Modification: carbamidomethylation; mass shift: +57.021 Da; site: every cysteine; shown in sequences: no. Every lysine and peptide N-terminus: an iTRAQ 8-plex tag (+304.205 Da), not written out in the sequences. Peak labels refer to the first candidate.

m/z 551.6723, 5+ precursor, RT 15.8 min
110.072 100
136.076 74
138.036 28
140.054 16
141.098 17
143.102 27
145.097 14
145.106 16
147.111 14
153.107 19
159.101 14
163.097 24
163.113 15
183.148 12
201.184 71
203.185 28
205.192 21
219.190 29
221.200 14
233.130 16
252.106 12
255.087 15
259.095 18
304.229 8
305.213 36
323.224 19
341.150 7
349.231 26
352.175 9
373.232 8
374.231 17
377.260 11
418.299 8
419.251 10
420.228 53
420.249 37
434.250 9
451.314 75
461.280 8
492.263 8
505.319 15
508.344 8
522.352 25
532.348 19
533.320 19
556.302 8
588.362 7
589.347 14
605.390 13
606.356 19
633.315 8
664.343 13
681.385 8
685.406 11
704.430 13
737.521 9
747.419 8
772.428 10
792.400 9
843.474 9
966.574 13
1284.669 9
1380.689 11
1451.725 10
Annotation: 110.072 Imm-H, 136.076 Imm-Y, 305.213 tag ion, 451.314 y1, 505.319 a2, 522.352 y2, 533.320 b2, 556.302 b7-H2O++, 685.406 y3, 1380.689 b9, 1451.725 b10
Candidate: DIMQTVHHNAYDQDPYAK
Conf.: firm
Mods: only the fixed ones
Precursor error: -16.0 ppm
Share of listed intensity explained: 31%
Cleavages seen: 6 of 17
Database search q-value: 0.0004
Order not shown by the fragments: D1-I2, M3-N9, Y11-P15

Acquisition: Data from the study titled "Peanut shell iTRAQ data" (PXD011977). The sample was prepared from Arachis hypogaea. Experimental condition: run type: fraction series; material: shell; extract: high-pH reversed-phase peptide fraction; itraq channels: mixed treatment conditions. Digestion enzyme: trypsin. Instrument = TripleTOF 5600.